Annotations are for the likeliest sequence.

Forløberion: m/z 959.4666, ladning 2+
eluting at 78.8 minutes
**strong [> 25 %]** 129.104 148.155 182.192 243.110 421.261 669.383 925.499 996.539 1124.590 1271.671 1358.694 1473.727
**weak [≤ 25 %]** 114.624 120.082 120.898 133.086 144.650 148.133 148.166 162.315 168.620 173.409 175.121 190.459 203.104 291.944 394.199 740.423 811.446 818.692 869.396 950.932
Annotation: 175.121 -> y_1; 421.261 -> y_3; 669.383 -> y_5; 740.423 -> y_6; 811.446 -> y_7; 925.499 -> y_8; 996.539 -> y_9; 1124.590 -> y_10; 1271.671 -> y_11; 1358.694 -> y_12; 1473.727 -> y_13; 203.104 -> b_2; 243.110 -> internal NQ; 120.082 -> imm F
Likeliest peptide: TTNQDSFQANAATFFVR (99%)
Mods: none | Precursor mass error: +8.8 ppm | Cleavages seen: 12 of 16 | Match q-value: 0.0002 | Neutral mass: 1916.919 Da | Order not fixed by the main ion series: N3-Q4, T13-F14, F15-V16

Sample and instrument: Protein digestion was performed with trypsin. Run on Orbitrap Fusion, fragmented with HCD.